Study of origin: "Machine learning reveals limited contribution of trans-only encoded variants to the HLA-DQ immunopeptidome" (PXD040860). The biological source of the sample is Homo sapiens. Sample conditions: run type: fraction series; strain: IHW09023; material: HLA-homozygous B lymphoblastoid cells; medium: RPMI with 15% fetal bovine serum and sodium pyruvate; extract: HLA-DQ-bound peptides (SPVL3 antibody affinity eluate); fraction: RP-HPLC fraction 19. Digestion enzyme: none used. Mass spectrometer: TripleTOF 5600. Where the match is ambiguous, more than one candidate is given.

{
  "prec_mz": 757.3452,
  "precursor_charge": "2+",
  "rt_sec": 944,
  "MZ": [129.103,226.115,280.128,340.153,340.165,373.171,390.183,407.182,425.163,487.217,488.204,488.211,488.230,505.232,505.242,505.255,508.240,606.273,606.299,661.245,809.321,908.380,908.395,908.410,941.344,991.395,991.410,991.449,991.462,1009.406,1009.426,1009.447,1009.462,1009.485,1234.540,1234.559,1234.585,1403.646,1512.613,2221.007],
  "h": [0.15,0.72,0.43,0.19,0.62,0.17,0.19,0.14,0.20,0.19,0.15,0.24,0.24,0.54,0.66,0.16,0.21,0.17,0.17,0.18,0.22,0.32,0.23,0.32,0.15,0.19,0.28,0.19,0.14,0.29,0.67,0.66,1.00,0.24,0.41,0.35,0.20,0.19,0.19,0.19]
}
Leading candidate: KDYTGEDVTPQNF, very strong, 99%
Theoretical neutral mass: 1512.6733 Da; Cleavages seen: 6 of 12; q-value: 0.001; From protein: Legumain (LGMN, Q99538); Position in protein: 101-113; Organism: Homo sapiens; Observed mass: 1512.676 Da
Interpreted peaks: y2 +NF (280.128) | y4 +PQ (505.242) | y5 +T (606.299) | b3 +KDY (407.182) | b4 +T (508.240) | b7 +GED (809.321) | b8 +V (908.395) | b9 +T (1009.447) | b9^2+ (505.232) | b11 +PQ (1234.559) | y3-H2O (390.183) | y4-NH3 (488.211) | b2-H2O (226.115) | b9-H2O (991.449) | int. PQN (340.165)